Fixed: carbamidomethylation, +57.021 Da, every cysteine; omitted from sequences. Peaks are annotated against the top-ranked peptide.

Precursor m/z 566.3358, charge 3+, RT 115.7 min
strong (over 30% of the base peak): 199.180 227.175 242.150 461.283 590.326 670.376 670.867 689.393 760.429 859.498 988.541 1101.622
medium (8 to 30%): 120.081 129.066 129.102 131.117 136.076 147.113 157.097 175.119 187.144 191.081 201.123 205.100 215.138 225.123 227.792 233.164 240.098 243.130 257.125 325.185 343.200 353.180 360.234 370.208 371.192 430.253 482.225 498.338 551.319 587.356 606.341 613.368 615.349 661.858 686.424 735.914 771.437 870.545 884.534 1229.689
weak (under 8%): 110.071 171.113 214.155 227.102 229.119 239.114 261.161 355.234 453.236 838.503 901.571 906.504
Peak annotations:
y(1)+ +R	175.119
y(3)+ +GK	360.234
y(4)+ +T	461.283
y(5)+ +E	590.326
y(6)+ +V	689.393
y(7)+ +A	760.429
y(8)+ +V	859.498
y(8)++	430.253
y(9)+ +E	988.541
y(10)+ +L	1101.622
y(10)++	551.319
y(11)+ +Q	1229.689
y(11)++	615.349
y(13)++ +LQ	735.914
b(2)+ +LL	227.175
b(7)+	838.503
y(11)-H2O++	606.341
y(12)-H2O++	670.376
y(12)-NH3++	670.867
a(2)+	199.180
internal VA	171.113
internal EV-CO	201.123
internal LQ-CO	214.155
internal EV	229.119
internal LQ	242.150
internal QQ	257.125
internal QLE-H2O	353.180
internal LLQ	355.234
internal LQQ	370.208
internal QLE	371.192
Assignment: LLLQQLEVAVETGKR (0.99)
Theoretical neutral mass: 1695.9883 Da | Precursor error: -1.6 ppm | Bond coverage: 11 of 14 | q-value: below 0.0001 | Protein match: N-alpha-acetyltransferase 25, NatB auxiliary subunit (Naa25, Q8BWZ3) | Protein positions: 729-743 | Protein's organism: Mus musculus | Observed mass: 1695.986 Da | Stretches of unproven order: L3-Q4, G13-K14
Likely interfering peptide: TIQTIQGAITGDILPR (3+, m/z 566.33): b(2)+ 215.138, b(3)+ 343.200, y(4)+ 498.338, y(5)+ 613.368, y(7)+ 771.437

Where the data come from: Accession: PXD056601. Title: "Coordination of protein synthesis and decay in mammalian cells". The sample comes from Mus musculus. Protease: trypsin. Fragmentation was carried out by HCD, with Orbitrap Exploris 480 as the instrument.